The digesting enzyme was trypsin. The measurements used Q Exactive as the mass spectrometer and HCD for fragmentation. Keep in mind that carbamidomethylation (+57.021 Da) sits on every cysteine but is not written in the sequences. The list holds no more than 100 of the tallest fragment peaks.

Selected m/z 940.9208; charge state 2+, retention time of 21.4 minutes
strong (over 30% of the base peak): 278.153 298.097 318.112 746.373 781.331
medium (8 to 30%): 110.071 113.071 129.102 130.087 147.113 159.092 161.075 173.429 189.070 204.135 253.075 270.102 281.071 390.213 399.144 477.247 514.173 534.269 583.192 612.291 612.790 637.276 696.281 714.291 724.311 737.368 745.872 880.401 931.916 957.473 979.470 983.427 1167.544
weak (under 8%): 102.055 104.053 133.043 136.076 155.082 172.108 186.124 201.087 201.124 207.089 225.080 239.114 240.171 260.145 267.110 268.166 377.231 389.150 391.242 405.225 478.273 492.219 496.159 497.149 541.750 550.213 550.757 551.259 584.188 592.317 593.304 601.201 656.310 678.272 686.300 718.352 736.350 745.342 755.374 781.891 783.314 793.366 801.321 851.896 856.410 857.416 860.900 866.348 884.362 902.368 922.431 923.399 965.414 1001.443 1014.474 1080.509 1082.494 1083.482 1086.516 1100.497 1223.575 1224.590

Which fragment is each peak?
147.113 is y(1) +K; 204.135 is y(2) +G; 390.213 is y(3) +W; 477.247 is y(4) +S; 637.276 is y(5) +C; 724.311 is y(6) +S; 781.331 is y(7) +G; 880.401 is y(8) +V; 979.470 is y(9) +V; 1080.509 is y(10) +T; 1167.544 is y(11) +S; 860.900 is y(16)++; 298.097 is b(2) +CH; 399.144 is b(3) +T; 514.173 is b(4) +D; 601.201 is b(5) +S; 714.291 is b(6) +L; 801.321 is b(7) +S; 902.368 is b(8) +T; 1001.443 is b(9) +V; 1100.497 is b(10) +V; 550.757 is b(10)++; 129.102 is y(1)-H2O; 130.087 is y(1)-NH3; 186.124 is y(2)-H2O; 851.896 is y(16)-H2O++; 496.159 is b(4)-H2O; 583.192 is b(5)-H2O; 696.281 is b(6)-H2O; 783.314 is b(7)-H2O; 884.362 is b(8)-H2O; 983.427 is b(9)-H2O; 492.219 is b(9)-H2O++; 1082.494 is b(10)-H2O; 541.750 is b(10)-H2O++; 133.043 is a(1); 270.102 is a(2); 931.916 is parent-H2O++; 201.124 is int. SL; 239.114 is int. HT; 110.071 is immonium H; 159.092 is immonium W; 551.259 is b(10)++ isotope

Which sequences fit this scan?
CHTDSLSTVVGSCSWGK (prob. 0.99)